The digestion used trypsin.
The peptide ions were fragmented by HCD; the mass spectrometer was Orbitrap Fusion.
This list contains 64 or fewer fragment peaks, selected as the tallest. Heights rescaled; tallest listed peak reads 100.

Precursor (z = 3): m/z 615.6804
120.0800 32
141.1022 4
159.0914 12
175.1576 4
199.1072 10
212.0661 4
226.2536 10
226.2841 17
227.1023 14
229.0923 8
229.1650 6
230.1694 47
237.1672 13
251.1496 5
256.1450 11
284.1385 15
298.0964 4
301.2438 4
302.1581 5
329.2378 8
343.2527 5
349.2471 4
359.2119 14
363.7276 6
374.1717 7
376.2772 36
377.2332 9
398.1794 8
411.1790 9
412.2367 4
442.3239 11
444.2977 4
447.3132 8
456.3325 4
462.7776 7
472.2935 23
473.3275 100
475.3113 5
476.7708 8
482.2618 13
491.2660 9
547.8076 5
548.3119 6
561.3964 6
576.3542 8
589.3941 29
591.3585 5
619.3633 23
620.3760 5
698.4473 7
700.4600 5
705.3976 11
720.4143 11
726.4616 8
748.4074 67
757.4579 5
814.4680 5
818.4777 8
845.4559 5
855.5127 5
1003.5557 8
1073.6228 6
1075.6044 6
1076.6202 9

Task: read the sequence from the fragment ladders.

Neutral precursor mass: 1844.019 Da, from m/z 615.6804 at charge 3+.

y ions read from the C-terminal end; the starting point is water plus a proton (19.018):
y1 376.2772: +357.2594 = K(+229.16)
y2 473.3275: +97.0503 = P
y4 700.4600: +227.1325 = a gap that fits A + R, or L/I + N, or Q + V (order open)
The gap from the last y ion to the whole peptide (MH+) is 1144.57, which corresponds to a stretch of undetermined residues

Reading the b ions from the N-terminus, with a proton (1.007) as the start:
b1 359.2119: +358.2046 = E with the terminal +229.16
b2 472.2935: +113.0816 = L/I
b3 619.3633: +147.0698 = F
b4 748.4074: +129.0441 = E
b5 845.4559: +97.0485 = P

Across the two ladders, b 845.4559 to the complement of y 700.4600: 300.12 = a gap that fits H + Y, or N + W (order open)

Together the steps give [TMT6plex]-ELFEP{300.12}{227.1325}PK[TMT6plex], with each open stretch written as its mass. Any L could be I.

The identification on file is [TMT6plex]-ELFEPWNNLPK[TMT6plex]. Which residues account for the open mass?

WN accounts for the 300.12 gap (calc. 300.122).
NL accounts for the 227.1325 gap (calc. 227.127).
The whole peptide comes to 1844.024 Da, against 1844.019 measured.

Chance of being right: 0.99
Peak assignments: 376.2772: y(1) +K[TMT6plex] | 473.3275: y(2) +P | 237.1672: y(2)^2 | 700.4600: y(4) +NL | 359.2119: b(1) +[TMT6plex]-E | 472.2935: b(2) +L | 619.3633: b(3) +F | 748.4074: b(4) +E | 845.4559: b(5) +P | 444.2977: a(2) | 720.4143: a(4) | 199.1072: int(EP-CO) | 227.1023: int(EP) | 229.0923: int(NN) | 256.1450: int(PW-CO) | 284.1385: int(PW) | 374.1717: int(FEP) | 398.1794: int(PWN) | 120.0800: immonium F | 159.0914: immonium W | 230.1694: cleaved tag